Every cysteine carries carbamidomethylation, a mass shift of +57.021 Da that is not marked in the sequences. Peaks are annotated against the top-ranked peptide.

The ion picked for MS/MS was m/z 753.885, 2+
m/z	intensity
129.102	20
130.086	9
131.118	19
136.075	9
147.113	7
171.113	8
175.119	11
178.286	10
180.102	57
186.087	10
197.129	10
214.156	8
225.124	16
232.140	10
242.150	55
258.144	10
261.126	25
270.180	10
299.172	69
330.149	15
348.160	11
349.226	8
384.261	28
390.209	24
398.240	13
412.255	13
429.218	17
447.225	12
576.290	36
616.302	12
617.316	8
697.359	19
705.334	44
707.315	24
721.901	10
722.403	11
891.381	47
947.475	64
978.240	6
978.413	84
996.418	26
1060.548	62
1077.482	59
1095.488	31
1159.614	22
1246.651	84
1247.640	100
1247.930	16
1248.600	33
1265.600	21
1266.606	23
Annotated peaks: 175.119 y1; 197.129 b2-64; 232.140 y2; 261.126 b2; 330.149 b3-18; 348.160 b3; 390.209 y4; 429.218 b4-18; 447.225 b4; 576.290 y5; 697.359 y11(2+); 705.334 y6; 947.475 y7; 1060.548 y8; 1159.614 y9; 1246.651 y10
Best candidate: IM[+15.9949]SVIK[+114.0429]EWGTGR
Est. probability: 90%
Mods: oxidation on M2 and a diglycine remnant of ubiquitin on K6 | Calculated mass: 1505.7660 Da | Explained intensity: 34% | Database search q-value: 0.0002 | Observed mass: 1505.755 Da | Order not shown by the fragments: G9-T10

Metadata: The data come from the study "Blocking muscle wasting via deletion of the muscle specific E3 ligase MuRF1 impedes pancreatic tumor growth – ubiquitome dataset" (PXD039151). The material is from Mus musculus. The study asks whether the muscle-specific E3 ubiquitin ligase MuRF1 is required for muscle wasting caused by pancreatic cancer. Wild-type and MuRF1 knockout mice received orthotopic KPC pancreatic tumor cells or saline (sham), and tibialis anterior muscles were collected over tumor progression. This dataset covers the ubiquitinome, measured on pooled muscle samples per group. Sample details: material: tibialis anterior muscle (pooled); extract: diGly (K-ε-GG) ubiquitin remnant peptide enrichment. The digestion used trypsin. MS2 spectra: HCD, acquired on Orbitrap Fusion Lumos.